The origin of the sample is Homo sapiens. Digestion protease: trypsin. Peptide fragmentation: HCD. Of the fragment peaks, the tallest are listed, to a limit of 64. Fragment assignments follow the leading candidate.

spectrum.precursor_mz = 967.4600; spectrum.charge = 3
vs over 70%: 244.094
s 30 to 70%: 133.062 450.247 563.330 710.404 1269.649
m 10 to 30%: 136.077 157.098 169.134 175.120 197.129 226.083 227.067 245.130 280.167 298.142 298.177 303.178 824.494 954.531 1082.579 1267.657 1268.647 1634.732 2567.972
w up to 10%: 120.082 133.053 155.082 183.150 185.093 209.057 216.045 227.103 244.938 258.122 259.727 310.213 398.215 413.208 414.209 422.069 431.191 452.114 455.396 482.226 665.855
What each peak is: 244.094: b2, 450.247: y3, 563.330: y4, 710.404: y5, 157.098: internal-PS-CO, 227.067: b2-NH3, 226.083: b2-H2O, 280.167: internal-LPS-H2O, 175.120: y1, 136.077: immonium Y, 303.178: y2, 298.177: internal-LPS, 185.093: internal-PS, 120.082: immonium F
Putative peptide: DQLPSLDSDSPLSDYGEEELFIFQR 90%
Mods: none
Precursor error: +6.3 ppm
Matched intensity: 53%
Bond coverage: 6 of 24
Observed mass: 2899.358 Da
Residues the ladder does not order: D1-Q2, L3-L20